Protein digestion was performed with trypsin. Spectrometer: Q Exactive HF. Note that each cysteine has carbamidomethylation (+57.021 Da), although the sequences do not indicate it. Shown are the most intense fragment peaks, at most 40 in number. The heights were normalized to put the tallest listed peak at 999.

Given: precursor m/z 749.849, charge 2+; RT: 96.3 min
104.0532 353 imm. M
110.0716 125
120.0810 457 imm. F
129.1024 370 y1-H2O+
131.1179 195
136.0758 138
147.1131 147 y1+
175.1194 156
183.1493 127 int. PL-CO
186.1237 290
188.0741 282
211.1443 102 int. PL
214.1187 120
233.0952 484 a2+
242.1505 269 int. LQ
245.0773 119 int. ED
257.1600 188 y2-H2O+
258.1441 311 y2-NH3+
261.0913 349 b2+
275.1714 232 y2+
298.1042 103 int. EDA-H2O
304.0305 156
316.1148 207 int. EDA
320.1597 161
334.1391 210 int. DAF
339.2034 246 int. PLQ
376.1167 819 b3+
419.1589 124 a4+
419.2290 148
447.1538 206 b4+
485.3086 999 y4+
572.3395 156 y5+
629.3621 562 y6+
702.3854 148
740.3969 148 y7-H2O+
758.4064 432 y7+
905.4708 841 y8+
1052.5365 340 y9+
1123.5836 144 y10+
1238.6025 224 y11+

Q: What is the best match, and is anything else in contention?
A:
* MEDAFFEGSPLQK (confidence 99%)

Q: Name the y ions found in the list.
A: y1, y2, y4, y5, y6, y7, y8, y9, y10 and y11.

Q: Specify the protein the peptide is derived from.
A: DUF2018 family protein (HCBAA847_1099, A0AAI8QG66), residues 1 to 13.